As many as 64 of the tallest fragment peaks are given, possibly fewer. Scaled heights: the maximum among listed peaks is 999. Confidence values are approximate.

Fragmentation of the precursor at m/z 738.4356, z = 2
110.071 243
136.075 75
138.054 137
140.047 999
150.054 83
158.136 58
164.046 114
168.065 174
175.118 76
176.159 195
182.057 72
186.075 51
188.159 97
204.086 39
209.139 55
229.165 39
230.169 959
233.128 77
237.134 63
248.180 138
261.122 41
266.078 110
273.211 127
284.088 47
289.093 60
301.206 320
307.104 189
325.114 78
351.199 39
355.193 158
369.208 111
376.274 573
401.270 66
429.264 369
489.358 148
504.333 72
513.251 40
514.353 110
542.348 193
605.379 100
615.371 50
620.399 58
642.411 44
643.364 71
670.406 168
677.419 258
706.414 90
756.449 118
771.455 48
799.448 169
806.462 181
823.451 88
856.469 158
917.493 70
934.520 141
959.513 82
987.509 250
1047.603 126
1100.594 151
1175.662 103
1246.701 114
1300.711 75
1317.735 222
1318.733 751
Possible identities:
1. [+229.1629]-AQLQEGMIK[+229.1629] | confident, 99%
PTMs: a TMT 6/10/11-plex tag on the N-terminus and a TMT 6/10/11-plex tag on K9
Elemental formula: C59[13C]8H116N14[15N]2O18S
Calculated monoisotopic mass: 1474.8583 Da
Precursor mass error: -1.1 ppm
Share of listed intensity explained: 47%
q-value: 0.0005
Precursor neutral mass: 1474.857 Da
Identified fragments: tag ion (230.169) | a1 (273.211) | b1 (301.206) | y1 (376.274) | a2 (401.270) | b2 (429.264) | y2 (489.358) | a3 (514.353) | b3 (542.348) | y3 (620.399) | a4 (642.411) | b4 (670.406) | y4 (677.419) | a5 (771.455) | b5 (799.448) | y5 (806.462) | b6 (856.469) | y6-NH3 (917.493) | y6 (934.520) | a7 (959.513) | b7 (987.509) | y7 (1047.603) | b8 (1100.594) | y8 (1175.662)

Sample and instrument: The origin of the sample is Nematostella vectensis. Digestion was done with trypsin. Mass spectrometer used: Q Exactive.